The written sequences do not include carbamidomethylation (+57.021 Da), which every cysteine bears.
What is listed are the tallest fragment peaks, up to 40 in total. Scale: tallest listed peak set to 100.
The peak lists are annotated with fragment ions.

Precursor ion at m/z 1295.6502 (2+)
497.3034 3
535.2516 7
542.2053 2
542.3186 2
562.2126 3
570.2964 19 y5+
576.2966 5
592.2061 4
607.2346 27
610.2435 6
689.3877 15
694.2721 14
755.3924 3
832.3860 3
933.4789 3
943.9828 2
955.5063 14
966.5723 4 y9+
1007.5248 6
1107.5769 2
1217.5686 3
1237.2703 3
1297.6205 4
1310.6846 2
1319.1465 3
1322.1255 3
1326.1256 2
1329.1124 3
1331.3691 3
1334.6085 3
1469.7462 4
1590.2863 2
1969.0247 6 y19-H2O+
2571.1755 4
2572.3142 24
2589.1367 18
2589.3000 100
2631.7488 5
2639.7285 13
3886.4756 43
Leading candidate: TFEPEAMEVDAAVYALGLLPNPSR
Certainty: 60%

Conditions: Proteolysis was carried out with trypsin. Instrument used: timsTOF Pro.